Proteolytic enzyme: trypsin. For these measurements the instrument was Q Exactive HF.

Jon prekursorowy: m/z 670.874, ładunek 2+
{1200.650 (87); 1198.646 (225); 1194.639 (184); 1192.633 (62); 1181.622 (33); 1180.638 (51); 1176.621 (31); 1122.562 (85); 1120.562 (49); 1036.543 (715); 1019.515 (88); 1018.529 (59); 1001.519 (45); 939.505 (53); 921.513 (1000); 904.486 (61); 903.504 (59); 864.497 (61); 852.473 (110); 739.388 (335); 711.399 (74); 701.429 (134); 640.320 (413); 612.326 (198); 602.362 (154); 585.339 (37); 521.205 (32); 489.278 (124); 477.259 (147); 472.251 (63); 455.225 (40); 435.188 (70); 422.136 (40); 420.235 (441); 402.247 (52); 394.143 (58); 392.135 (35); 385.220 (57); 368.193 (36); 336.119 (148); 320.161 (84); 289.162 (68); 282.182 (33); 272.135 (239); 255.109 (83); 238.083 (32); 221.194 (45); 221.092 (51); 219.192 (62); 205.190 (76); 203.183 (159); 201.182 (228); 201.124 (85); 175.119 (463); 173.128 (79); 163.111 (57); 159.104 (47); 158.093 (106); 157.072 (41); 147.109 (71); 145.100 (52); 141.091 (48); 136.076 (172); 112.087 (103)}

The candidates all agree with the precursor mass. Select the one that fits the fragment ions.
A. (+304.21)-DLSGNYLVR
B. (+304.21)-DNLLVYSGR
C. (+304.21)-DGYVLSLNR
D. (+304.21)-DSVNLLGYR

Option C, (+304.21)-DGYVLSLNR. The b and y ion matches total 3 for A, 3 for B, 14 for C and 3 for D.

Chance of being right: 0.99
Identified fragments: 112.087 Imm-R-NH3, 136.076 Imm-Y, 158.093 y1-NH3, 173.128 int(LS-CO), 175.119 y1, 201.124 int(LS), 221.092 int(GY), 272.135 y2-NH3, 289.162 y2, 320.161 int(GYV), 385.220 y3-NH3, 402.247 y3, 420.235 b1, 472.251 y4-NH3, 477.259 b2, 489.278 y4, 585.339 y5-NH3, 602.362 y5, 612.326 a3, 640.320 b3, 701.429 y6, 711.399 a4, 739.388 b4, 852.473 b5, 864.497 y7, 903.504 y8-H2O, 904.486 y8-NH3, 921.513 y8, 939.505 b6